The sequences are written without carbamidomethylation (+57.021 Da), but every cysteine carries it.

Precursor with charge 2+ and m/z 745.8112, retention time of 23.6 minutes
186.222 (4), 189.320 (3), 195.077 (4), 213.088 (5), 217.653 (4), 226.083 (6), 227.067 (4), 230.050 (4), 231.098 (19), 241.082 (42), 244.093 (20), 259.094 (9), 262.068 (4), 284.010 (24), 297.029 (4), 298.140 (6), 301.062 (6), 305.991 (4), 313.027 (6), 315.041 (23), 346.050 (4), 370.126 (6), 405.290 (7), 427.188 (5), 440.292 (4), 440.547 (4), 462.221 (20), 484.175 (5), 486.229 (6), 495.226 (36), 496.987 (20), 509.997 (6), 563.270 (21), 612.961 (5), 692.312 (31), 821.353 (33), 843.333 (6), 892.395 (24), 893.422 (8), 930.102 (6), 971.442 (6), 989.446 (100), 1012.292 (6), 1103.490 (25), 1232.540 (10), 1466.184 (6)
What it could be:
* EEENPAEETGEEK (0.99)
Modifications: none
Chemical formula: C59H91N15O30
Error: +1.5 ppm
Intensity explained: 68%
From protein: Alpha-endosulfine (ENSA, O43768)
Organism: Homo sapiens
Neutral mass: 1489.608 Da
Order taken from the database: G10-K13
Fragment annotation: 462.221 (y4), 563.270 (y5), 692.312 (y6), 821.353 (y7), 892.395 (y8), 989.446 (y9), 495.226 (y9 2+), 1103.490 (y10), 1232.540 (y11), 259.094 (b2), 971.442 (y9-H2O), 241.082 (b2-H2O), 370.126 (b3-H2O), 231.098 (a2), 226.083 (int EN-H2O), 244.093 (int EN), 298.140 (int PAE)

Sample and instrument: The sample comes from Homo sapiens. Precursor fragmentation: HCD.